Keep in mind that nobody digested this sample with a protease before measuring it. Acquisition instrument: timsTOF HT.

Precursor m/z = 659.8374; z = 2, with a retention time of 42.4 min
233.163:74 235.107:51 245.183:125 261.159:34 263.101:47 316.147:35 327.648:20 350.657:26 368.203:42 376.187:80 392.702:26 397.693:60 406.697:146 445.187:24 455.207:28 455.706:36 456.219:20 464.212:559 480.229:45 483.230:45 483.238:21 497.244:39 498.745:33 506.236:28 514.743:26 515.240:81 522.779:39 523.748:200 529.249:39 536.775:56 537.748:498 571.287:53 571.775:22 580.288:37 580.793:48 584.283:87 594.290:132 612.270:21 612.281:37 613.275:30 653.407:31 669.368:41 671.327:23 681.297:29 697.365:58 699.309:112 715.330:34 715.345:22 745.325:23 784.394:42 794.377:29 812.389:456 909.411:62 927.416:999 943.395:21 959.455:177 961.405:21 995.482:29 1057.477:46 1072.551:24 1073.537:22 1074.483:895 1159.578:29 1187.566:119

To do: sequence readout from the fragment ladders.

Precursor m/z 659.8374, charge 2+, neutral mass 1317.660 Da.

For the b series, read from the N-terminus and start from a proton (1.007):
b? 483.230: +482.223 = residues not identified by this step
b? 612.270: +129.040 = E
b? 699.309: +87.039 = S
b? 812.389: +113.080 = L/I
b? 927.416: +115.027 = D
b? 1074.483: +147.067 = F
b? 1187.566: +113.083 = L/I
Taking water and the last b ion from MH+ leaves 113.09 = L/I

The steps fix [482.223]ESLDFLL, where a mass stands for residues that they leave open. Each L may be isoleucine.

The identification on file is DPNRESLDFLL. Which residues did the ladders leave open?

DPNR accounts for the 482.223 gap (calc. 482.224).
The whole peptide comes to 1317.656 Da, against 1317.660 measured.

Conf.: 0.99
Marked peaks:
y2 245.183
b4 483.230
b5 612.270
b6 699.309
b7 812.389
b7++ 406.697
b8 927.416
b8++ 464.212
b9 1074.483
b9++ 537.748
b10 1187.566
b10++ 594.290
b6-H2O 681.297
b7-H2O 794.377
b7-H2O++ 397.693
b8-H2O 909.411
b8-H2O++ 455.207
a7 784.394
a10 1159.578
int. FL-CO 233.163
int. DF-CO 235.107
int. FL 261.159
int. DF 263.101
int. PNR 368.203
int. LDF 376.187
int. PNRE 497.244
int. PNRESL 697.365